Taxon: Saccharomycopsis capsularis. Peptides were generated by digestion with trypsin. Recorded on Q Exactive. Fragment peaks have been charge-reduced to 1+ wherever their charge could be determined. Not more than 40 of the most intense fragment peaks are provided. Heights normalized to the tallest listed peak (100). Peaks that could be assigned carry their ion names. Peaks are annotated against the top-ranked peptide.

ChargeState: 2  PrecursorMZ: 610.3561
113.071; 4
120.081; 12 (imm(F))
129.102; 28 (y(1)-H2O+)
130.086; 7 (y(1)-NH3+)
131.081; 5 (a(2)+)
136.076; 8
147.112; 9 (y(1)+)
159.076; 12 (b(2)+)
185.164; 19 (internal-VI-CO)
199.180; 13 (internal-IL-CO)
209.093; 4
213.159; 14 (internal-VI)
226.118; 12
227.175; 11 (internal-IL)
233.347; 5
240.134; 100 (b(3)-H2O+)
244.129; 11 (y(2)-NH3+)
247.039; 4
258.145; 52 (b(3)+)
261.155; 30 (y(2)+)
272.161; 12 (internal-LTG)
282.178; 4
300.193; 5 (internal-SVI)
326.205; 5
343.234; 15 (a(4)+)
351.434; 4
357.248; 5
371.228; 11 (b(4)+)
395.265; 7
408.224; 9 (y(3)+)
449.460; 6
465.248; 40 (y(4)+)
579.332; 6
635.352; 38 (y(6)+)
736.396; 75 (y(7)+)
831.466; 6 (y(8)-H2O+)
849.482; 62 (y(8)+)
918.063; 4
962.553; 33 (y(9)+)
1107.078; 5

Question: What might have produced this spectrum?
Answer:
1. ASVILTGLGFNK 0.99